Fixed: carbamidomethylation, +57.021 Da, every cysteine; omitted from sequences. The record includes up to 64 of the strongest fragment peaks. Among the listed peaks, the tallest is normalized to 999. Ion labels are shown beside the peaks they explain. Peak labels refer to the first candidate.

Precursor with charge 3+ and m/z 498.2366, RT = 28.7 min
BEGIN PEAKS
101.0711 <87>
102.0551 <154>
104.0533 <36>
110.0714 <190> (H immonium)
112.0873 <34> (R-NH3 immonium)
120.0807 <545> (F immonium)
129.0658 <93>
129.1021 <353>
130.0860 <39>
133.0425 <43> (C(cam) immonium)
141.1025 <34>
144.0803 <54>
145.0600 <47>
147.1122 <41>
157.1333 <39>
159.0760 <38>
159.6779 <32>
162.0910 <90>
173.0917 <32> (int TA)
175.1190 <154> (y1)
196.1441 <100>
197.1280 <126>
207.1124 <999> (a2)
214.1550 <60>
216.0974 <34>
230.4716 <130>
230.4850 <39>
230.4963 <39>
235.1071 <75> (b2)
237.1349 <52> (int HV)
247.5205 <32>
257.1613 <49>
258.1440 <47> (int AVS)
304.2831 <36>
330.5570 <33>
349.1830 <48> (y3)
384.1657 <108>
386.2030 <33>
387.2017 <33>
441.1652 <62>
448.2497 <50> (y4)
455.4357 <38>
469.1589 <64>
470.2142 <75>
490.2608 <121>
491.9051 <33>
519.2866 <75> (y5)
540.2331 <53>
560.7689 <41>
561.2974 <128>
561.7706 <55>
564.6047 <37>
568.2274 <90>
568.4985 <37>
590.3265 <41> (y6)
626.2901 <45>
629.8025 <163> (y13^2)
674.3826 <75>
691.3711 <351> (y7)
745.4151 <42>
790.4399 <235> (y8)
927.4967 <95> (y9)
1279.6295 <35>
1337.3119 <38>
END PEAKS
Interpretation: SFGGGCHVTAAVSSR (prob. 99%)
Elemental formula: C61H97N21O21S
Calculated mass: 1491.6889 Da
Precursor error: -0.6 ppm
Intensity explained: 51%
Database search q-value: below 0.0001
From protein: Eukaryotic translation initiation factor 4E transporter (EIF4ENIF1, Q9NRA8)
Observed mass: 1491.688 Da
Order not fixed by the main ion series: S1-F2, G3-C6

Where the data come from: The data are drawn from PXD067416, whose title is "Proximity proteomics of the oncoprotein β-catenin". The sample derives from Homo sapiens. Experimental condition: strain: HEK293T; material: cells, streptavidin pull-down of biotinylated proteins; treatment: biotin; dose: 500 µM biotin; time: 3 h biotin labelling; medium: DMEM with 10% fetal bovine serum. The proteins had been digested by trypsin. Spectra were recorded on LTQ Orbitrap Velos using HCD fragmentation.